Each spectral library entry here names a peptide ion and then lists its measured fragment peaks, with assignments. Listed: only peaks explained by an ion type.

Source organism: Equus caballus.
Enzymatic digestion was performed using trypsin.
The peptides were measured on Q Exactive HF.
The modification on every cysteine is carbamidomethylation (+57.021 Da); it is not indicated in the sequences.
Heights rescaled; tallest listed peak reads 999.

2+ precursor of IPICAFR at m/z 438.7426
158.0926	86	y(1)-NH3
175.1195	612	y(1)
183.1497	999	a(2)
211.1443	475	b(2)
305.1610	76	y(2)-NH3
322.1879	69	y(2)
376.1999	89	y(3)-NH3
379.1428	59	int CAF
393.2242	64	y(3)
553.2557	351	y(4)
649.3182	55	y(5)-NH3
666.3399	885	y(5)
Confidence: 0.90
Runners-up: PIICAFR (0.05)